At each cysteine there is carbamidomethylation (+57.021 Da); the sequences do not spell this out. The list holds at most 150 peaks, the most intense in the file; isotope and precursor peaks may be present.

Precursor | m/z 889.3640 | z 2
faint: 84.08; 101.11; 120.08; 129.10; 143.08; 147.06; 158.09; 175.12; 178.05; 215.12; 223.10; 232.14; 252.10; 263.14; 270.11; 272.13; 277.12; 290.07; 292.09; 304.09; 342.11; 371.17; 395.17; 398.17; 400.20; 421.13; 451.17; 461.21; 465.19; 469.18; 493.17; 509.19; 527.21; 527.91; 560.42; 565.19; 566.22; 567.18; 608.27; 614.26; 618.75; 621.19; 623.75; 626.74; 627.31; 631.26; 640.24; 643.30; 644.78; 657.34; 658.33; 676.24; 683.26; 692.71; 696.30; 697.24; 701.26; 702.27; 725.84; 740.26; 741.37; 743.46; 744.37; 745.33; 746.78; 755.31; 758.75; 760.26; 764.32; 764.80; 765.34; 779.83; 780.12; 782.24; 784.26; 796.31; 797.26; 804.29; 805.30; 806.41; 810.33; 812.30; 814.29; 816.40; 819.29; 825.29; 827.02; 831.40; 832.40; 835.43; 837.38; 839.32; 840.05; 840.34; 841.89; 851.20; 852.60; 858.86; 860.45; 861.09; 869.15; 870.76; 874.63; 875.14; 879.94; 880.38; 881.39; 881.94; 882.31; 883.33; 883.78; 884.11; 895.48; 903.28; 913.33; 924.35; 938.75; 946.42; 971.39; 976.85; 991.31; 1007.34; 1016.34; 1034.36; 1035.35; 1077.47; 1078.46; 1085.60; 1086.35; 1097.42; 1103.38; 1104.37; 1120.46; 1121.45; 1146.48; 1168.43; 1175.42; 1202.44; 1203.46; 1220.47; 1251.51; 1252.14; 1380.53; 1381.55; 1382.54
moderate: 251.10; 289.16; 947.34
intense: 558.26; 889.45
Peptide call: none found

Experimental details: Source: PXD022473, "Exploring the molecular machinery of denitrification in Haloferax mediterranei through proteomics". Species: Haloferax mediterranei ATCC 33500. Experimental condition: strain: R-4 (ATCC 33500); material: membrane fraction (detergent micelles); genotype: wild type; treatment: anaerobic with 50 mM nitrate (denitrifying); time: 6 days anaerobic incubation; medium: 20% salt water with 0.5% yeast extract; extract: Triton X-100 solubilised membrane proteins; method: reversed-phase peptide LC, positive ESI QTOF, Auto MS/MS. enzyme=trypsin. Precursors were fragmented using CID.